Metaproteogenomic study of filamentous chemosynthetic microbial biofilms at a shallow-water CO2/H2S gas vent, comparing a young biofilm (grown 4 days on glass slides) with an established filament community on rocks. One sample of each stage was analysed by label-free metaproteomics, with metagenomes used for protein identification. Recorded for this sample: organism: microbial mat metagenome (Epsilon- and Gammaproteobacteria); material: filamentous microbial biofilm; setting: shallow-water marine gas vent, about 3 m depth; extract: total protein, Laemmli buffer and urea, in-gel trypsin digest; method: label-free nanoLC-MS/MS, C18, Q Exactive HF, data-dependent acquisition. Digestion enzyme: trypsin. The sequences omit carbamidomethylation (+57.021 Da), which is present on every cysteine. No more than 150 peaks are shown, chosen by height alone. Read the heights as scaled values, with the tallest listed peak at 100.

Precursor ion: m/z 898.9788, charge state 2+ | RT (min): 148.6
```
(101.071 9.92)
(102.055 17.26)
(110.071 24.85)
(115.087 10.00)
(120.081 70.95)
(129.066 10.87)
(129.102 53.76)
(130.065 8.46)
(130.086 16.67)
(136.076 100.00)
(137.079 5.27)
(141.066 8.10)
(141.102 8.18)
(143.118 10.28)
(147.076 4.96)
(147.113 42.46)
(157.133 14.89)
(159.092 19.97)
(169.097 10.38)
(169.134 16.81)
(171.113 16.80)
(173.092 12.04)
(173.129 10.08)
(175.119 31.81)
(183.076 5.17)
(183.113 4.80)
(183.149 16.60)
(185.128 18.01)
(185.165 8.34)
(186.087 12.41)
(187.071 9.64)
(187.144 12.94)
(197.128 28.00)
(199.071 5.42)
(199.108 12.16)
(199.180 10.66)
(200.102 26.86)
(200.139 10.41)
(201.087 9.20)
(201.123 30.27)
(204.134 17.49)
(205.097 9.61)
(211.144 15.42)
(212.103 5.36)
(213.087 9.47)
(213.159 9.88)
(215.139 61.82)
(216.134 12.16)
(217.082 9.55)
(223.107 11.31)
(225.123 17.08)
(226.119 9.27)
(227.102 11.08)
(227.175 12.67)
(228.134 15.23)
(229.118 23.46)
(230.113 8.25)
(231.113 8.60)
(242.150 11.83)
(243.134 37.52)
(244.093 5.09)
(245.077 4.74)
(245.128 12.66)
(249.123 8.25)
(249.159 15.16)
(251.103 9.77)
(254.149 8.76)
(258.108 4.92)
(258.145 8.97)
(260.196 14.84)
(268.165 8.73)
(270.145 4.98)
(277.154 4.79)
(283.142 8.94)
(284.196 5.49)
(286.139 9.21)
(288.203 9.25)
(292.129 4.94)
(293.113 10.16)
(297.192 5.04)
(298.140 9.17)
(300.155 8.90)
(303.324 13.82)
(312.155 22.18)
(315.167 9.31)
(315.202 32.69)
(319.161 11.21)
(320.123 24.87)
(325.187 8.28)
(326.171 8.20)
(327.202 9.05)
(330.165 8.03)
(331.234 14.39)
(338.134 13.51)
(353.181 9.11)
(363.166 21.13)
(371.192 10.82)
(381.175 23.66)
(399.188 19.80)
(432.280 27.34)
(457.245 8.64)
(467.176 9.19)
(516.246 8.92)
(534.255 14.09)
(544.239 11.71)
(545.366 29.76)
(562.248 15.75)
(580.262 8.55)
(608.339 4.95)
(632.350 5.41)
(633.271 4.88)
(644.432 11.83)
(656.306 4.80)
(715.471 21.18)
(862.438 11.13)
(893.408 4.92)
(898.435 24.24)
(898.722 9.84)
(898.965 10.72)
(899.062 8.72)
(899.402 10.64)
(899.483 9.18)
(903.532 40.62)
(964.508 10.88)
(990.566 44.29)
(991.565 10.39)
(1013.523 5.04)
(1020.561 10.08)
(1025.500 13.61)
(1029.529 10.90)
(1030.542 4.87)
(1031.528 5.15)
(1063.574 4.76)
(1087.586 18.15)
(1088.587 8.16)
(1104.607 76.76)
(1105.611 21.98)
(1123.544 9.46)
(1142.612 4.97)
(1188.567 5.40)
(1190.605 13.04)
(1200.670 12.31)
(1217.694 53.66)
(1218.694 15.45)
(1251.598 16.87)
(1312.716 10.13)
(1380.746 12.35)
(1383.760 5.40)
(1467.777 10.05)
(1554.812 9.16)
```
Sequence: ELSSYLNSGMAVLTAIK (confident, 99%)
Modifications: none
Calculated monoisotopic mass: 1795.9390 Da
Explained intensity: 41%
Bond coverage: 14 of 16
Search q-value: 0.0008
Neutral mass: 1795.943 Da
Order not shown by the fragments: E1-L2, G9-M10
Marked peaks: 147.113 y(1), 260.196 y(2), 331.234 y(3), 432.280 y(4), 545.366 y(5), 644.432 y(6), 715.471 y(7), 903.532 y(9), 990.566 y(10), 1104.607 y(11), 1217.694 y(12), 1380.746 y(13), 1467.777 y(14), 1554.812 y(15), 243.134 b(2), 330.165 b(3), 580.262 b(5), 129.102 y(1)-H2O, 130.086 y(1)-NH3, 1087.586 y(11)-NH3, 1200.670 y(12)-NH3, 225.123 b(2)-H2O, 312.155 b(3)-H2O, 399.188 b(4)-H2O, 562.248 b(5)-H2O, 102.055 a(1), 215.139 a(2), 284.196 internal AVL, 315.167 internal LNS, 320.123 internal SSY-H2O, 338.134 internal SSY, 136.076 imm Y, 137.079 imm Y iso1, 991.565 y(10) iso1, 1088.587 y(11)-NH3 iso1, 1105.611 y(11) iso1, 1218.694 y(12) iso1